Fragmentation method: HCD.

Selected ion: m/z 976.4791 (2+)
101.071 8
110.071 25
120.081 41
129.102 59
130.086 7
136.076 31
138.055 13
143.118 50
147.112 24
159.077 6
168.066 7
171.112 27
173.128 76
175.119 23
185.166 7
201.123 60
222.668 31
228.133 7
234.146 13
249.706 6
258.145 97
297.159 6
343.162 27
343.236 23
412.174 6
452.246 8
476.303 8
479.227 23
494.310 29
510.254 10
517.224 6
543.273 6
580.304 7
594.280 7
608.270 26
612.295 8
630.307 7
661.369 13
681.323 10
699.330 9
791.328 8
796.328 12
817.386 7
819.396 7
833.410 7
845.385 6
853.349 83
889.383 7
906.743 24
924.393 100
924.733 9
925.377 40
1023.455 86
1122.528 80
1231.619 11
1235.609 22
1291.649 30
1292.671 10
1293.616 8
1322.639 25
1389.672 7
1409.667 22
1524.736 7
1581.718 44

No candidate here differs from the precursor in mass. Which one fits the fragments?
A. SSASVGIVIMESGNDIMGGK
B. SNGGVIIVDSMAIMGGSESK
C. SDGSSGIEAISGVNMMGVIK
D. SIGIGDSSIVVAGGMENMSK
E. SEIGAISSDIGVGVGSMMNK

Choose D, SIGIGDSSIVVAGGMENMSK.

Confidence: firm, 99%
Fragment matches: 129.102 [y_1-H2O+] | 130.086 [y_1-NH3+] | 143.118 [internal IG-CO] | 147.112 [y_1+] | 171.112 [internal IG] | 173.128 [a_2+] | 201.123 [b_2+] | 228.133 [internal GIG] | 234.146 [y_2+] | 258.145 [b_3+] | 343.162 [internal GIGD] | 479.227 [y_4+] | 543.273 [b_6+] | 608.270 [y_5+] | 612.295 [b_7-H2O+] | 630.307 [b_7+] | 699.330 [b_8-H2O+] | 796.328 [y_7+] | 853.349 [y_8+] | 924.393 [y_9+] | 1023.455 [y_10+] | 1122.528 [y_11+] | 1235.609 [y_12+] | 1322.639 [y_13+] | 1409.667 [y_14+] | 1581.718 [y_16+]